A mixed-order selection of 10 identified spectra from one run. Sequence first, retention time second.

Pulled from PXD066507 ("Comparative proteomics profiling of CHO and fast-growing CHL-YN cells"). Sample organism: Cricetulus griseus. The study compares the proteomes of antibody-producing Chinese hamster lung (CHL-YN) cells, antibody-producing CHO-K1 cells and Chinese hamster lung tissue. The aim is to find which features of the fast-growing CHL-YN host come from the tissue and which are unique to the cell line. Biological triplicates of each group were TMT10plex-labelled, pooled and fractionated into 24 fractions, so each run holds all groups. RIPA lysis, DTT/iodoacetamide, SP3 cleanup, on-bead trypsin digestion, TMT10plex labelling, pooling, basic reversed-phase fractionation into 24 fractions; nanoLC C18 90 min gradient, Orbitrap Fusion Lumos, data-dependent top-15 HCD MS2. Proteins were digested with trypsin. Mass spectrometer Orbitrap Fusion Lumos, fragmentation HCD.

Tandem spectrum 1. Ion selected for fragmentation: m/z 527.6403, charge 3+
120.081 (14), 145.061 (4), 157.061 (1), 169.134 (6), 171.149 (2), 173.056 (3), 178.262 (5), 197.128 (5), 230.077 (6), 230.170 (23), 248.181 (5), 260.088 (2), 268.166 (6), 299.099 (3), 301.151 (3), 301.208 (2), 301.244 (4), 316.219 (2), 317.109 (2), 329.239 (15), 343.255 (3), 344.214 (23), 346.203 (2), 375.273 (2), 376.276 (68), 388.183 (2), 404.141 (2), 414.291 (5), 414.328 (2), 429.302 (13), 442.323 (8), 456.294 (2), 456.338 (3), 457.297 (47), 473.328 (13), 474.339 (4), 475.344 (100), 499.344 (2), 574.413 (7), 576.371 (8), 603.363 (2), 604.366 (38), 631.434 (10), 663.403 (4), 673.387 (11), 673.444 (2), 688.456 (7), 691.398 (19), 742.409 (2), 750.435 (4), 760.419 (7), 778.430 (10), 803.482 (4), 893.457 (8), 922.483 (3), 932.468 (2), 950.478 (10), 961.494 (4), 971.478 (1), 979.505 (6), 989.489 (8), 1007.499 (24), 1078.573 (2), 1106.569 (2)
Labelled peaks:
y1 +K(tmt): 376.28
y2 +V: 475.34
y3 +V: 574.41
y4 +G: 631.43
y4^2: 316.22
y5 +G: 688.46
y6 +N(deam): 803.48
b1 +(tmt)-N: 344.21
b2 +L: 457.30
b3 +F: 604.37
b4 +S: 691.40
b5 +S: 778.43
b6 +N(deam): 893.46
b7 +G: 950.48
b8 +G: 1007.50
b9 +V: 1106.57
b4-H2O: 673.39
b5-H2O: 760.42
b7-H2O: 932.47
b8-H2O: 989.49
a2: 429.30
a3: 576.37
a4: 663.40
a5: 750.44
a7: 922.48
a8: 979.51
a9: 1078.57
N(deam)G-CO internal: 145.06
N(deam)G internal: 173.06
N(deam)GG internal: 230.08
SN(deam)G internal: 260.09
SN(deam)GG internal: 317.11
imm. F: 120.08
intact tag: 230.17
Best candidate: (tmt)-NLFSSN(deam)GGVVK(tmt)
How sure: 0.99
tR = 57.9 min

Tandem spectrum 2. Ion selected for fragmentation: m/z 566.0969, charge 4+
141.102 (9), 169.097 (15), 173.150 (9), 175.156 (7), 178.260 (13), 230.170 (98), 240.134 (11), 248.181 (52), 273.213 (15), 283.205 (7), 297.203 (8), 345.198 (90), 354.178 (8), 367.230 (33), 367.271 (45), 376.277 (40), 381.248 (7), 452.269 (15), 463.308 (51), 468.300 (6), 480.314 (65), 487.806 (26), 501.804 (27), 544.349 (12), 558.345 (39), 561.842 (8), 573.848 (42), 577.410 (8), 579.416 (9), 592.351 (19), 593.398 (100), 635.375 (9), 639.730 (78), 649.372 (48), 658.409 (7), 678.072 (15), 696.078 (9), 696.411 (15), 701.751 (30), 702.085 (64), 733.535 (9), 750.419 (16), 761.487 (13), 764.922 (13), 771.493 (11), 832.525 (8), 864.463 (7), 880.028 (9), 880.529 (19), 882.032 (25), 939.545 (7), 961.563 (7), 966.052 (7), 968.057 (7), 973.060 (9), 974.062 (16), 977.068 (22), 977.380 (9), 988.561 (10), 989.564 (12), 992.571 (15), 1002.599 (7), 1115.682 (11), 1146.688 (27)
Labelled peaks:
y1 +K(tmt): 376.28
y2 +K(tmt): 733.54
y2^2: 367.27
y4^2 +SD: 468.30
y6 +PN: 1146.69
y6^2: 573.85
y12^3: 639.73
b1 +(tmt)-N(deam): 345.20
b5^2: 452.27
b6 +V: 1002.60
b6^2: 501.80
b7 +L: 1115.68
b7^2: 558.35
b11^2: 764.92
prec-NH3^4: 561.84
intact tag: 230.17
Best candidate: (tmt)-N(deam)GK(tmt)GSVLPNSDK(tmt)K(tmt)
How sure: 0.99
tR = 38.4 min

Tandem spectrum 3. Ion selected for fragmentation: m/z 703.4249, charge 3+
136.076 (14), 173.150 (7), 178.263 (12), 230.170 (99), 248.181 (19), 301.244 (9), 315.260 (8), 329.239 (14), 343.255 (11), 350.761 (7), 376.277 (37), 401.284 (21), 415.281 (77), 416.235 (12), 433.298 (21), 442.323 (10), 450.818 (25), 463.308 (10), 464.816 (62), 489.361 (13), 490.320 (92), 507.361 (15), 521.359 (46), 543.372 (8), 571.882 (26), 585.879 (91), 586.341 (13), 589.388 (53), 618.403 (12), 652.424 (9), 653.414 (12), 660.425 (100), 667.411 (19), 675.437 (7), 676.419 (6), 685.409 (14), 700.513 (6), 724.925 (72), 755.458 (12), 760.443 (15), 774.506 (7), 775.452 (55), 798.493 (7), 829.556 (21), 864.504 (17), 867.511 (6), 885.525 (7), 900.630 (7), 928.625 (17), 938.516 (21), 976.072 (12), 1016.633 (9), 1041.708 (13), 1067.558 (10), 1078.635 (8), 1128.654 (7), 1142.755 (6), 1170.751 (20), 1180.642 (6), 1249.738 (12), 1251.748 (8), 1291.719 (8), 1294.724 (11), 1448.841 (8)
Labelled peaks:
y1 +K(tmt): 376.28
y2 +G: 433.30
y3 +G: 490.32
y4 +V: 589.39
y5 +A: 660.43
y6 +N(deam): 775.45
y7 +Y: 938.52
y8 +E: 1067.56
y9 +L: 1180.64
b1 +(tmt)-L: 343.26
b2 +K(tmt): 700.51
b2^2: 350.76
b3 +E: 829.56
b3^2: 415.28
b4 +V: 928.63
b4^2: 464.82
b5 +L: 1041.71
b5^2: 521.36
b6 +E: 1170.75
b6^2: 585.88
b7^2 +Y: 667.41
b8 +N(deam): 1448.84
b8^2: 724.93
b9^2 +A: 760.44
a1: 315.26
a4: 900.63
a6: 1142.76
imm. Y: 136.08
intact tag: 230.17
Best candidate: (tmt)-LK(tmt)EVLEYN(deam)AVGGK(tmt)
How sure: 0.99
tR = 59.5 min

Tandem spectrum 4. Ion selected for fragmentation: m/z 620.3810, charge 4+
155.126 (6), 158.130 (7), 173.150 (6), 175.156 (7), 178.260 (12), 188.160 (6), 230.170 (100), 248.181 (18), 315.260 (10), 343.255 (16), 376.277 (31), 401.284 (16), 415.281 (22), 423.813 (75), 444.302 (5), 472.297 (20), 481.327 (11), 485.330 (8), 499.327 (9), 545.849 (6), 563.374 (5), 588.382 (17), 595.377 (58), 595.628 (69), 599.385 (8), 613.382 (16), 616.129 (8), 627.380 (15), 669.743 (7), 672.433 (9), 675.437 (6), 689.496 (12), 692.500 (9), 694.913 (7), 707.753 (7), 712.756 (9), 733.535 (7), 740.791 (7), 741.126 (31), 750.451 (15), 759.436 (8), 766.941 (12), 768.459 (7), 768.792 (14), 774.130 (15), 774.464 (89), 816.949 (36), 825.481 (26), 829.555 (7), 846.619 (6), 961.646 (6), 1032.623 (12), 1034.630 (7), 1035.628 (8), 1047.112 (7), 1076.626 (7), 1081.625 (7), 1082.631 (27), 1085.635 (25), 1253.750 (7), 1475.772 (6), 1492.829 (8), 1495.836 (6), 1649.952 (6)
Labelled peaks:
y1 +K(tmt): 376.28
y2 +K(tmt): 733.54
y3 +I: 846.62
y3^2: 423.81
y4 +D: 961.65
y4^2: 481.33
y5^2 +E: 545.85
y6 +Y: 1253.75
y6^2: 627.38
y9 +PAK(succ): 1649.95
y9^2: 825.48
y10^3 +K(tmt): 669.74
y11^3 +E: 712.76
b1 +(tmt)-L: 343.26
b2 +E: 472.30
b3 +K(tmt): 829.56
b3^2: 415.28
b5^2 +PA: 499.33
b6^2 +K(succ): 613.38
b7^2 +Y: 694.91
b8^2 +E: 759.44
b9^2 +D: 816.95
a1: 315.26
a2: 444.30
prec-NH3^4: 616.13
intact tag: 230.17
Best candidate: (tmt)-LEK(tmt)PAK(succ)YEDIK(tmt)K(tmt)
How sure: 0.90
tR = 50.6 min

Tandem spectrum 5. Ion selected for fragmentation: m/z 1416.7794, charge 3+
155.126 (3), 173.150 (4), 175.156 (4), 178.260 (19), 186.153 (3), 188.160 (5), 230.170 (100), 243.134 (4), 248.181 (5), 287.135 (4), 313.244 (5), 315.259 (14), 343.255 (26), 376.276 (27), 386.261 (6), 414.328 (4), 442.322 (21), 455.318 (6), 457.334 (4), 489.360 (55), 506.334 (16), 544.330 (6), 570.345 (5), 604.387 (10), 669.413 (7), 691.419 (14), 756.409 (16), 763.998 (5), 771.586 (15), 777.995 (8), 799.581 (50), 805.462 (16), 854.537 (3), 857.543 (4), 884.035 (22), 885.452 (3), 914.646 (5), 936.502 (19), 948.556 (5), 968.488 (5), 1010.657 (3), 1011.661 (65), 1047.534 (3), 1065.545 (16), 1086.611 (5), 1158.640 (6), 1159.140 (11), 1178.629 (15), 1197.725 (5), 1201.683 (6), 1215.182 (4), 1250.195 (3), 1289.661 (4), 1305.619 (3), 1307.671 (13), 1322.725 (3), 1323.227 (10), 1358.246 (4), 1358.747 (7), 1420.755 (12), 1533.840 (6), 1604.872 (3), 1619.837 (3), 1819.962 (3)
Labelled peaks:
y1 +K(tmt): 376.28
y2 +L: 489.36
y3 +D: 604.39
y4 +S: 691.42
y5 +N: 805.46
y6 +M: 936.50
y7 +E: 1065.55
y8 +L: 1178.63
y9 +E: 1307.67
y10 +L: 1420.76
y11 +L: 1533.84
y12 +A: 1604.87
y14 +SQ: 1819.96
b1 +(tmt)-I: 343.26
b2 +V: 442.32
b3 +K(tmt): 799.58
b5 +PN(deam): 1011.66
b5^2: 506.33
b7 +GE: 1197.73
b8^2 +K(tmt): 778.00
b10^2 +PD: 884.04
b11^2 +E: 948.56
b13^2 +FE: 1086.61
b15^2 +SG: 1158.64
b16^2 +I: 1215.18
b18^2 +SQ: 1322.73
b19^2 +A: 1358.25
y7-H2O: 1047.53
y9-H2O: 1289.66
b17-NH3^2: 1250.20
a1: 315.26
a2: 414.33
a3: 771.59
LE internal: 243.13
SQA internal: 287.14
K(tmt)P internal: 455.32
VK(tmt) internal: 457.33
GEK(tmt) internal: 544.33
K(tmt)PN(deam) internal: 570.35
VK(tmt)PN(deam) internal: 669.41
PN(deam)GEK(tmt) internal: 756.41
intact tag: 230.17
b15^2 M+1: 1159.14
b18^2 M+1: 1323.23
b19^2 M+1: 1358.75
Best candidate: (tmt)-IVK(tmt)PN(deam)GEK(tmt)PDEFESGISQALLELEMNSDLK(tmt)
How sure: 0.99
tR = 79.0 min

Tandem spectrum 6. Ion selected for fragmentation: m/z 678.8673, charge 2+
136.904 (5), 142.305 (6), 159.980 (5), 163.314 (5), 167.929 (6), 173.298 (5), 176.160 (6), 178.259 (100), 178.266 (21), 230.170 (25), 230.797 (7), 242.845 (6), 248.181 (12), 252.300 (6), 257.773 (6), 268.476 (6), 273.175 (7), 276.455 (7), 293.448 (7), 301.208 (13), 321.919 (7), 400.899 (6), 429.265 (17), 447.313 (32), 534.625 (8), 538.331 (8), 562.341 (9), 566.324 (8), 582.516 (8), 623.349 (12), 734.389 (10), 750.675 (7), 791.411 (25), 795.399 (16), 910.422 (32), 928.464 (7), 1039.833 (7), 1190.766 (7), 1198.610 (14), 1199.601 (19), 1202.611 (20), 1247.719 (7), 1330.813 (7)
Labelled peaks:
y2 +AK(tmt): 447.31
y3 +N(deam): 562.34
y5 +GD: 734.39
y6 +G: 791.41
y7 +H: 928.46
b1 +(tmt)-A: 301.21
b2 +Q: 429.27
b3 +H: 566.32
b4 +G: 623.35
b6 +GD: 795.40
b7 +N(deam): 910.42
a3: 538.33
intact tag: 230.17
Best candidate: (tmt)-AQHGGDN(deam)AK(tmt)
How sure: 0.99
tR = 15.0 min

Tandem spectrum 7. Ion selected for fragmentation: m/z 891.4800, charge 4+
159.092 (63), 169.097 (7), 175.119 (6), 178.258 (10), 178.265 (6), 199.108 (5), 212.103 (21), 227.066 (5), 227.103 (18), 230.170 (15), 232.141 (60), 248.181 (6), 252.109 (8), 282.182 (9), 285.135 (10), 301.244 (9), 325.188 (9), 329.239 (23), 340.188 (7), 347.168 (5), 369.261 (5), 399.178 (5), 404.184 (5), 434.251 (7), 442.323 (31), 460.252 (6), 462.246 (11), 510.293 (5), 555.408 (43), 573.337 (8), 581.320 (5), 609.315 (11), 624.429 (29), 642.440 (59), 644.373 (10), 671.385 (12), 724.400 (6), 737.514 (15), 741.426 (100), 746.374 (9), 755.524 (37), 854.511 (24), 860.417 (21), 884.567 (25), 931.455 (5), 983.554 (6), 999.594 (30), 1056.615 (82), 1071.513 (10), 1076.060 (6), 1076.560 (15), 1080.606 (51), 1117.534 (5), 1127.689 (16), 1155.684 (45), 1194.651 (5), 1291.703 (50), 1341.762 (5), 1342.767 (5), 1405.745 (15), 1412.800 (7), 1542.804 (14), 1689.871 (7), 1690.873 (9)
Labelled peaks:
y1 +R: 175.12
y2 +G: 232.14
y3 +D: 347.17
y4 +L: 460.25
y5 +L: 573.34
y6 +A: 644.37
y7 +P: 741.43
y8 +I: 854.51
y9 +E: 983.55
y10 +P: 1080.61
y11 +N: 1194.65
y12 +P: 1291.70
y13 +N: 1405.75
y14 +H: 1542.80
y15 +F: 1689.87
y19^2: 1076.06
b1 +(tmt)-V: 329.24
b2 +L: 442.32
b3 +L: 555.41
b4 +S: 642.44
b5 +L: 755.52
b6 +E: 884.57
b7 +N(deam): 999.59
b8 +G: 1056.62
b9 +V: 1155.68
b10 +W: 1341.76
b11 +A: 1412.80
y7-NH3: 724.40
b4-H2O: 624.43
b5-H2O: 737.51
a1: 301.24
a9: 1127.69
AP internal: 169.10
PE-CO internal: 199.11
PN internal: 212.10
PE internal: 227.10
HN internal: 252.11
IPA internal: 282.18
HF internal: 285.14
PNL internal: 325.19
PEI internal: 340.19
FHN internal: 399.18
PNLH internal: 462.25
PALLD internal: 510.29
PNLHF internal: 609.32
PNLHFH internal: 746.37
imm. W: 159.09
intact tag: 230.17
y19^2 M+1: 1076.56
b10 M+1: 1342.77
y15 M+1: 1690.87
Best candidate: (tmt)-VLLSLEN(deam)GVWAPNLHFHNPNPEIPALLDGR
How sure: 0.99
tR = 76.3 min

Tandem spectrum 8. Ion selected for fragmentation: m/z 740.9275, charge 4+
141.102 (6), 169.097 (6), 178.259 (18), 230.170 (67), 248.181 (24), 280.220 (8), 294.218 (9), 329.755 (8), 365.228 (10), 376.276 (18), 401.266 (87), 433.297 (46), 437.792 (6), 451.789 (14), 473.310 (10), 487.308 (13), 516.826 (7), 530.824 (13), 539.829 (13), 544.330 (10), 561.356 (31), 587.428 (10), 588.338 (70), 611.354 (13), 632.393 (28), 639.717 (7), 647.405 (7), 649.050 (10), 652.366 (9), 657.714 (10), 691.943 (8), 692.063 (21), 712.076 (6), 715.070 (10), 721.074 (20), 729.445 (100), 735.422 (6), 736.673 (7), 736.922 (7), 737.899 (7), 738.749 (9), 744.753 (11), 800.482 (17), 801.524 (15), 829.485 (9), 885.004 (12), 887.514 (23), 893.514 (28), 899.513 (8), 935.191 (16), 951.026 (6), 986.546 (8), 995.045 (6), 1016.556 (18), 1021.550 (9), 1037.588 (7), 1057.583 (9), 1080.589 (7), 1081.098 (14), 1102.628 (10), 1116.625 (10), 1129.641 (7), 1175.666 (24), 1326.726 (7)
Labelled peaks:
y1 +K(tmt): 376.28
y2 +G: 433.30
y3 +Q: 561.36
y4 +A: 632.39
y5 +P: 729.45
y5^2: 365.23
y6 +A: 800.48
y7 +S: 887.51
y8 +E: 1016.56
y9 +L: 1129.64
y12^2 +GNK(tmt): 829.49
y13^2 +Q: 893.51
y14^2 +N(deam): 951.03
y17^2 +TAS: 1080.59
b1 +(tmt)-K(tmt): 587.43
b1^2: 294.22
b3 +VD: 801.52
b3^2: 401.27
b4^2 +T: 451.79
b5^2 +A: 487.31
b6^2 +S: 530.82
b7 +N(deam): 1175.67
b7^2: 588.34
b8^2 +Q: 652.37
b10^2 +GN: 737.90
b11^3 +K(tmt): 611.35
b12^3 +L: 649.05
b13^2 +E: 1037.59
b13^3: 692.06
b14^2 +S: 1081.10
b14^3: 721.07
b15^2 +A: 1116.63
b15^3: 744.75
y3-NH3: 544.33
y13-NH3^2: 885.00
y16-NH3^2: 1021.55
prec-NH3^4: 736.67
AP-CO internal: 141.10
AP internal: 169.10
intact tag: 230.17
prec-NH3^4 M+1: 736.92
Best candidate: (tmt)-K(tmt)VDTASN(deam)QGNK(tmt)LESAPAQGK(tmt)
How sure: 0.99
tR = 38.8 min

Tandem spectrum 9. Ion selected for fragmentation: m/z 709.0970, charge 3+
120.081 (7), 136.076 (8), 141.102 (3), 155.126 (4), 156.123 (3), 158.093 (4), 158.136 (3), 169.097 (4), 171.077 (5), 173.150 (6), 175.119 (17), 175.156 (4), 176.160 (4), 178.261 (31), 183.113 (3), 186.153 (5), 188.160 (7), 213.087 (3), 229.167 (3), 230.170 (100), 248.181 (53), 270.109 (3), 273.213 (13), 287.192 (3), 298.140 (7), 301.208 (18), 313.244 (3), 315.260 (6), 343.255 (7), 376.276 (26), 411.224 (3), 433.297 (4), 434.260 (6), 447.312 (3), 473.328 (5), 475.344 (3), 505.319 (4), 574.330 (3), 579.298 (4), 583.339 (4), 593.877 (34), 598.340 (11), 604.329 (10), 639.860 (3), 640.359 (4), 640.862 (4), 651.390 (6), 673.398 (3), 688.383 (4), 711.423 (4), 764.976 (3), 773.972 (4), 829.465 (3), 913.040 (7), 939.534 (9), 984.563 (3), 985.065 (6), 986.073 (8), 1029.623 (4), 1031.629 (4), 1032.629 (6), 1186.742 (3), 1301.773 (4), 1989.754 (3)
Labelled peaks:
y1 +R: 175.12
y5: 574.33
y6 +V: 673.40
y9 +GK(tmt)V: 1186.74
y9^2: 593.88
y10 +N(deam): 1301.77
y10^2: 651.39
y15^2: 913.04
b1 +(tmt)-A: 301.21
b4 +PAE: 598.34
b5 +I: 711.42
b7 +LN(deam): 939.53
y1-NH3: 158.09
a1: 273.21
PAE internal: 298.14
PAEI internal: 411.22
intact tag: 230.17
Best candidate: (tmt)-APAEILN(deam)GK(tmt)VVSAQIR
How sure: 0.99
tR = 55.2 min

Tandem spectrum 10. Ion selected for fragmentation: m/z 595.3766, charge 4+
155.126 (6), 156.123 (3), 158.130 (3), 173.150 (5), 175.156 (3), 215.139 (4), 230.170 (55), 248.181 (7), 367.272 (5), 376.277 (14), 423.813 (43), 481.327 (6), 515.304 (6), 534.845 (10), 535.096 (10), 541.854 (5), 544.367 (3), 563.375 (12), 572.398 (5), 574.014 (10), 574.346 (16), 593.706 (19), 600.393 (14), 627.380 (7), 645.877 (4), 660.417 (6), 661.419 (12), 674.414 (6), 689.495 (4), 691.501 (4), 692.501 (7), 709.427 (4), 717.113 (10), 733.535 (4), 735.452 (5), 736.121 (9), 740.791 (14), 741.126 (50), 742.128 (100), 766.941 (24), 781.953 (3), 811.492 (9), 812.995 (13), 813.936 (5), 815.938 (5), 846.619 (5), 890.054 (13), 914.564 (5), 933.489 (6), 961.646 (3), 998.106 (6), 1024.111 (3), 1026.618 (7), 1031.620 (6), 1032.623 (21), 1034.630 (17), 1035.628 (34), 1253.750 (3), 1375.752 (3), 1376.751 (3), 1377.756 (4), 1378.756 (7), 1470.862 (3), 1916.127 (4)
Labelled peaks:
y1 +K(tmt): 376.28
y2 +K(tmt): 733.54
y2^2: 367.27
y3 +I: 846.62
y3^2: 423.81
y4 +D: 961.65
y4^2: 481.33
y6 +YE: 1253.75
y6^2: 627.38
y9^2 +PAK(tmt): 890.05
y9^3: 593.71
y10^4 +K(tmt): 534.85
b3 +LEK(tmt): 600.39
b6^2 +PAK(tmt): 563.38
b8^2 +YE: 709.43
b9^2 +D: 766.94
a2: 215.14
a3: 572.40
PAK(tmt)YED internal: 933.49
intact tag: 230.17
y10^4 M+1: 535.10
Best candidate: LEK(tmt)PAK(tmt)YEDIK(tmt)K(tmt)
How sure: 0.99
tR = 41.1 min